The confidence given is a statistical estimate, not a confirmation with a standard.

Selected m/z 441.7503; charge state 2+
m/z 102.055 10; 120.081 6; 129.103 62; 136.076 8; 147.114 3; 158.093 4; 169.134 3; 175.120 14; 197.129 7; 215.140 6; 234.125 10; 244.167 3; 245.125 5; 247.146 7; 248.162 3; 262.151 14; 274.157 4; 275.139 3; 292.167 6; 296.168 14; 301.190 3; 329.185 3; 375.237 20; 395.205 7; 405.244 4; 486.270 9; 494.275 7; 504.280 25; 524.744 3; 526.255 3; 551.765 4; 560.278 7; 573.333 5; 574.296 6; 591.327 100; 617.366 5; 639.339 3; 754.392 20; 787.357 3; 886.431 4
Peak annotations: 136.08: imm Y, 158.09: y1-NH3, 169.13: internal PV-CO, 175.12: y1, 197.13: internal PV, 274.16: b2-H2O, 275.14: b2-NH3, 292.17: b2, 296.17: y5++, 395.21: y3, 494.28: y4, 574.30: y5-NH3, 591.33: y5, 754.39: y6
Candidates, best first:
1) KYPVGYR, probability 99%
Chemical formula: C42H63N11O10
Error: +11.4 ppm
Cleavages seen: 5 of 6
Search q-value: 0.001
Species: Methanococcus maripaludis
Cleavage: one end was not made by the enzyme
Residues the ladder does not order: G5-Y6

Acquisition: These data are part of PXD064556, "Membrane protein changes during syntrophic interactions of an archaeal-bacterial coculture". Species listed for the study: Nitratidesulfovibrio vulgaris str. Hildenborough and Methanococcus maripaludis S2. Conditions of this sample: material: whole cells; medium: CCMA medium, anaerobic, 37 °C; time: stationary phase. The digest was prepared with trypsin. Measured on Orbitrap Exploris 480 (HCD).